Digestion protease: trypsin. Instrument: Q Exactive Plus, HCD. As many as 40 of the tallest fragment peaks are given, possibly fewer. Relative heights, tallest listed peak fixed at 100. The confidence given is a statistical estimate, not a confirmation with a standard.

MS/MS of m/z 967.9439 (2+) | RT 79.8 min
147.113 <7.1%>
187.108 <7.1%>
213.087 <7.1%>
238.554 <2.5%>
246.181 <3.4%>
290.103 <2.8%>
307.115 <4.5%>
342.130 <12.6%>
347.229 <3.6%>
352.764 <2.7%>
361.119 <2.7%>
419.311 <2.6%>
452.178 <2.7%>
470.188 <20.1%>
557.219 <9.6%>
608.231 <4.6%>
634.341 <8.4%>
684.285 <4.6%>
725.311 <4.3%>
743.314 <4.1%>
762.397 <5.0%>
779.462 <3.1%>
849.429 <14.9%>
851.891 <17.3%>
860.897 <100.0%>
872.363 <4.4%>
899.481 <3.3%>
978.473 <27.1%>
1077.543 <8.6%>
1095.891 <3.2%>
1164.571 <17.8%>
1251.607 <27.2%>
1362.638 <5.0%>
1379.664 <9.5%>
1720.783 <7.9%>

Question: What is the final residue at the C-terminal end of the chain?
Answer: It is lysine (K).

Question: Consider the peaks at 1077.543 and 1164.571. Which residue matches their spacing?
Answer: The spacing comes out at 87.028. That corresponds to serine (S), residue mass 87.032.

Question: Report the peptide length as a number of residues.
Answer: It has 18 residues.

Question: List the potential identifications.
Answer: DVPDEQSSVESQSEATVK [near certain, 99%]

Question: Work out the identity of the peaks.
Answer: [(147.113, "y1"), (246.181, "y2"), (347.229, "y3"), (634.341, "y6"), (762.397, "y7"), (849.429, "y8"), (978.473, "y9"), (1077.543, "y10"), (1164.571, "y11"), (1251.607, "y12"), (1379.664, "y13"), (1720.783, "y16"), (860.897, "y16 2+"), (684.285, "b6"), (1362.638, "y13-NH3"), (851.891, "y16-H2O 2+"), (187.108, "a2"), (213.087, "internal PD"), (342.130, "internal PDE"), (470.188, "internal PDEQ"), (557.219, "internal PDEQS")]

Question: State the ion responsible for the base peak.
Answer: The signal at m/z 860.897 corresponds to y16 2+, namely the last 16 residues (PDEQSSVESQSEATVK), charge 2+.